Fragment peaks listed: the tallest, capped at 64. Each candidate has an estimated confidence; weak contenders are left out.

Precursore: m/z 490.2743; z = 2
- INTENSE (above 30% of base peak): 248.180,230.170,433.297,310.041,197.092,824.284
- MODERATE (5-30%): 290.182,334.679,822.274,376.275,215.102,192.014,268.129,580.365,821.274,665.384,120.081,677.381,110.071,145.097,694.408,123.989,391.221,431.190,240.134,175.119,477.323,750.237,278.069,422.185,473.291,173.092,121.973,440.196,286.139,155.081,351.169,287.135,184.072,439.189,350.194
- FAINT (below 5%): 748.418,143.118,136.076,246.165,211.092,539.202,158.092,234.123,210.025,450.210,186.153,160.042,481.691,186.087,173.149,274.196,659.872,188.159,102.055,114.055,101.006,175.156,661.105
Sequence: (+42.01)-ATANFGK(+229.16) (very high)
Mods: acetylation on the N-terminus and a TMT 6/10/11-plex tag on K7
Molecular formula: C41[13C]4H71N10[15N]O13
Monoisotopic mass: 978.5337 Da
Mass error: +0.3 ppm
Bonds covered: 6 of 6
Organism: Mus musculus
Observed mass: 978.534 Da
Order not shown by the fragments: none
Identified fragments:
y1	376.28
y2	433.30
y3	580.37
y4	694.41
b1	114.06
b2	215.10
b3	286.14
y4-NH3	677.38
y5-NH3	748.42
b2-H2O	197.09
b3-H2O	268.13
internal TAN	287.14
imm. F	120.08
cleaved tag	230.17

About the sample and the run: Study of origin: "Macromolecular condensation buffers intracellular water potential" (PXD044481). Species of origin: Mus musculus. Sample conditions: material: primary lung fibroblasts; tmt channels: control, hypoosmotic, hyperosmotic, low temperature, high temperature (duplicates) mixed in one run. The proteins had been digested by trypsin. Instrument used: Q Exactive. Fragmentation used: HCD.